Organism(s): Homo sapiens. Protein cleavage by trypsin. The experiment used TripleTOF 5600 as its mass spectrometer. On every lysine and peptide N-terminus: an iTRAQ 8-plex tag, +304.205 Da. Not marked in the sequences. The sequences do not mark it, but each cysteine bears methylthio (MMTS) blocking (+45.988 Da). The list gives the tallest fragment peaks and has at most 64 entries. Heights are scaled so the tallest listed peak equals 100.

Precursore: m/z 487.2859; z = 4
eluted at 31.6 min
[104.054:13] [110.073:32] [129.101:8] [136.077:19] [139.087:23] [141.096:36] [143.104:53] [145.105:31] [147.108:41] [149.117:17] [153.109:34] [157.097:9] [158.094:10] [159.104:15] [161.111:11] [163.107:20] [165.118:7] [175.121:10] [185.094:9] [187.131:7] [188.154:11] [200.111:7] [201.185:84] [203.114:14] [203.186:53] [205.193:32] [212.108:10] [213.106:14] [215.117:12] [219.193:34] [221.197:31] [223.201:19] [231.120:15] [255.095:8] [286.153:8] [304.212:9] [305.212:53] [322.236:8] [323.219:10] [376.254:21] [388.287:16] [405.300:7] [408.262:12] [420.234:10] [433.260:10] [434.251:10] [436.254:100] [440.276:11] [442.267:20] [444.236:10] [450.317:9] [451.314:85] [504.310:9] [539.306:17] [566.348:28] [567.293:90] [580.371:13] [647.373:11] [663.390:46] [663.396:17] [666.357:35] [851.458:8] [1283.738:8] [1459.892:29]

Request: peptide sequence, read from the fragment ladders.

Precursor m/z 487.2859, charge 4+, neutral mass 1945.114 Da.

y series | from C-terminus | start H2O + H+ (19.018):
y1 451.314: +432.296 = K(+304.21)
y2 566.348: +115.034 = D
y3 663.396: +97.048 = P
From: last y ion; to: whole peptide (MH+); difference: 1282.73 = a gap, left open

b-ion ladder, read starting at the N-terminus, from a single proton (1.007):
b1 436.254: +435.247 = M with the terminal +304.21
b2 567.293: +131.039 = M
b3 666.357: +99.064 = V
b? 1283.738: +617.381 = a gap, left open
Beyond the last b ion, up to the whole peptide (MH+, less water): 644.37 = a gap, left open

Partial sequence: MMV(617.381 Da)PDK.

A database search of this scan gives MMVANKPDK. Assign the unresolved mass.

The gap of 617.381 is ANK[iTRAQ8plex], calculated 617.380.
Peptide mass: 1945.126 Da (calculated).

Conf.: 0.99
Matched peaks: y1 451.31 | y2 566.35 | y3 663.40 | y8+++ 504.31 | b1 436.25 | b2 567.29 | b3 666.36 | b5 851.46 | b6 1283.74 | a1 408.26 | a2 539.31 | imm(M) 104.05 | tag ion 305.21